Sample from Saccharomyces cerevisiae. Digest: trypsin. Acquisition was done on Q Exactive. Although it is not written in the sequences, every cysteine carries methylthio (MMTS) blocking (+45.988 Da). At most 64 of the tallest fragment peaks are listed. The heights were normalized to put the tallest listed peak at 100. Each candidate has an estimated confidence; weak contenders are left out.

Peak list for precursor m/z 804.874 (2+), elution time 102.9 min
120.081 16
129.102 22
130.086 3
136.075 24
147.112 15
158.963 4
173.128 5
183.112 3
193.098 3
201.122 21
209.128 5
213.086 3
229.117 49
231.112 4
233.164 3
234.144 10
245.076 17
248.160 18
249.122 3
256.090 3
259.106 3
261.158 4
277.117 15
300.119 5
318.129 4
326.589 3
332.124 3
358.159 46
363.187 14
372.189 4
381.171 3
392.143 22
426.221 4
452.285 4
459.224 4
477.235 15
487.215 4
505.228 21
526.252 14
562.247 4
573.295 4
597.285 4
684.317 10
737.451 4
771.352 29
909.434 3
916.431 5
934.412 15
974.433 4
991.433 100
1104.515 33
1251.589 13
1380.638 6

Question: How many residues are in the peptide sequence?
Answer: Length: 14 residues.

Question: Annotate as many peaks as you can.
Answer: 120.081 imm. F, 129.102 y1-H2O, 130.086 y1-NH3, 136.075 imm. Y, 147.112 y1, 201.122 a2, 229.117 b2, 233.164 FI-CO internal, 245.076 DE internal, 248.160 y2, 249.122 EF-CO internal, 259.106 EF-H2O internal, 261.158 FI internal, 277.117 EF internal, 358.159 b3, 363.187 y3, 392.143 DEF internal, 477.235 a4, 487.215 b4-H2O, 505.228 b4, 526.252 y4, 597.285 y5, 684.317 y6, 771.352 y7, 934.412 y8, 991.433 y9, 1104.515 y10, 1251.589 y11, 1380.638 y12

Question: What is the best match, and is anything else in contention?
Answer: LDEFIGYSSAYDTK
Chance of being right: 99%
Also possible: nothing close

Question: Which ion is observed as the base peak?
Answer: It is y9 at m/z 991.433: the last 9 residues (GYSSAYDTK), charge 1+.

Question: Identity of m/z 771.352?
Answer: m/z 771.352 = y7; the last 7 residues (SSAYDTK), charge 1+.

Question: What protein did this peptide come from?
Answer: GPI transamidase component GPI17 (GPI17, Q04080), residues 120 to 133.